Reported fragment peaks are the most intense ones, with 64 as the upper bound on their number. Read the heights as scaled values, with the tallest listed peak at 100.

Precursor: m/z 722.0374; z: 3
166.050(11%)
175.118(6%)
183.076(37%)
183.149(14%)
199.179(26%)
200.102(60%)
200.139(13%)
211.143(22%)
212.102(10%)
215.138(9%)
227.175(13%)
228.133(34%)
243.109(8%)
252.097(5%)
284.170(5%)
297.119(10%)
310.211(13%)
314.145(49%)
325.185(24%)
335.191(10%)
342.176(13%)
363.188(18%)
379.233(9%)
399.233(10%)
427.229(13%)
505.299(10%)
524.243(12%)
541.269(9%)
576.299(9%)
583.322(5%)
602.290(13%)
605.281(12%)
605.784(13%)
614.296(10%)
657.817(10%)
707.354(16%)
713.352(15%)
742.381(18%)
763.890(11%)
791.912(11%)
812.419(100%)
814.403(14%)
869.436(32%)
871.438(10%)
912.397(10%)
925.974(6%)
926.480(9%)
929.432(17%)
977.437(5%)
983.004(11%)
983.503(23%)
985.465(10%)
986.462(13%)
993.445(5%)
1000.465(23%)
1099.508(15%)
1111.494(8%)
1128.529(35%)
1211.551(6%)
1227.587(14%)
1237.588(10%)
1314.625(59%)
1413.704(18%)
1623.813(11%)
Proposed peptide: AQNLNPLVSVQADTHNVSEK, probability 99%
Modifications: none; Bonds covered: 15 of 19; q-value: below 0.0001; Organism: Nezara viridula; Neutral mass: 2163.090 Da
Annotated peaks: {"y3": 363.19, "y5": 576.30, "y6": 713.35, "y7": 814.40, "y8": 929.43, "y9": 1000.47, "y10": 1128.53, "y11": 1227.59, "y11²⁺": 614.30, "y12": 1314.63, "y12²⁺": 657.82, "y13": 1413.70, "y13²⁺": 707.35, "y14²⁺": 763.89, "y15": 1623.81, "y15²⁺": 812.42, "y16²⁺": 869.44, "y17²⁺": 925.97, "y18²⁺": 983.00, "b2": 200.10, "b3": 314.15, "b4": 427.23, "b5": 541.27, "y8-NH3": 912.40, "y10-NH3": 1111.49, "y11-NH3²⁺": 605.78, "b2-NH3": 183.08, "b3-NH3": 297.12, "b5-NH3": 524.24, "a4": 399.23, "int PL-CO": 183.15, "int NL-CO": 200.14, "int PL": 211.14, "int NP": 212.10, "int NL": 228.13, "int QN": 243.11, "int PLV": 310.21, "int LNP": 325.19, "int NLN": 342.18, "y17²⁺ M+1": 926.48, "y18²⁺ M+1": 983.50}

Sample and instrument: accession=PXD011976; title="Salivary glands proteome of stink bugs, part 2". The analysed material came from Nezara viridula. Conditions of this sample: material: salivary glands; sex and stage: mature female; extract: soluble protein extract, trypsin digest. Digest: trypsin. The instrument was Q Exactive Plus.